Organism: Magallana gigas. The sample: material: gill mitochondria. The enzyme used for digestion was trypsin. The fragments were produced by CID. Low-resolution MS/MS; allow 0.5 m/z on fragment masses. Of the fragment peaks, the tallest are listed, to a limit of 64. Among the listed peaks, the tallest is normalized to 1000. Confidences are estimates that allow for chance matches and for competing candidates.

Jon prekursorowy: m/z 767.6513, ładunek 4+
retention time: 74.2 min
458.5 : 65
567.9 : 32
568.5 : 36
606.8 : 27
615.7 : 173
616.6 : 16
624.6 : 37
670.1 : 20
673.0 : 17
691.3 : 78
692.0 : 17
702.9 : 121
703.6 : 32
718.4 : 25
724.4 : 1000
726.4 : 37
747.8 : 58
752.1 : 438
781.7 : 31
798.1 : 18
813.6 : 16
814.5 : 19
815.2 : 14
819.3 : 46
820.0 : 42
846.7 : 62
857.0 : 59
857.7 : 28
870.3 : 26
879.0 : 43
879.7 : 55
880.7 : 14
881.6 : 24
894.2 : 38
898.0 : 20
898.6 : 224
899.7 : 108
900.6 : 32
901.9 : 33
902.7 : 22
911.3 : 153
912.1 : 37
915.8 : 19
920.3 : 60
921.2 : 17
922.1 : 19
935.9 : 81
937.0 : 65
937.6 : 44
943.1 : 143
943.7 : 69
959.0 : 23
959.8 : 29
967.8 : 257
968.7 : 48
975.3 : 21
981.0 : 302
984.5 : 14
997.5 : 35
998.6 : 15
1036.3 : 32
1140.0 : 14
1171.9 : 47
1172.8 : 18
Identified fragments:
  724.4 y(18)^3+
  981.0 y(25)^3+
  967.8 y(16)^2+
  898.6 b(8) or y(7)-NH3
  615.7 y(10)^2+ or b(11)-H2O^2+
  911.3 y(15)^2+ or b(16)-H2O^2+
  943.1 y(24)^3+
  726.4 b(6)
  997.5 b(9)
  998.6 b(9) 13C
Leading candidate: KLEELLGDVHIEM(+15.99)SLDQADRELQLTR, very high, 99%
Chemical formula: C130H219N37O46S; Theoretical neutral mass: 3066.5656 Da; Protein's organism: Magallana gigas; Neutral mass: 3066.576 Da